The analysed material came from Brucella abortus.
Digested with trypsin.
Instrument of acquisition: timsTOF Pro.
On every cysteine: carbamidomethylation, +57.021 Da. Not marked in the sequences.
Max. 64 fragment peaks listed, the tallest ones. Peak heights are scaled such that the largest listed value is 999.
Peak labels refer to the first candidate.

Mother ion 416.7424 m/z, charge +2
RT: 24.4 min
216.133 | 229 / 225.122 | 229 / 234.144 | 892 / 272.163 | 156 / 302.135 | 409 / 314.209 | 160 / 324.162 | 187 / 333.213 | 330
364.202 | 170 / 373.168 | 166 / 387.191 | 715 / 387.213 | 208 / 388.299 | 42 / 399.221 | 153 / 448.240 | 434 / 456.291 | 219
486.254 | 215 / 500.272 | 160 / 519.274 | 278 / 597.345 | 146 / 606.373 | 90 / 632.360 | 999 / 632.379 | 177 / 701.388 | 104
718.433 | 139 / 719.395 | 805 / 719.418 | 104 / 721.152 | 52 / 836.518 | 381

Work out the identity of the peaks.
234.144 [y2 +SK], 333.213 [y3 +V], 448.240 [y4 +D], 519.274 [y5 +A], 632.360 [y6 +I], 719.395 [y7 +S], 314.209 [b3 +LSI], 500.272 [b5 +AD], 216.133 [y2-H2O], 701.388 [y7-H2O], 272.163 [int. SIA], 302.135 [int. DVS], 399.221 [int. IADV]

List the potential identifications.
LSIADVSK, very strong

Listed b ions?
b3 and b5.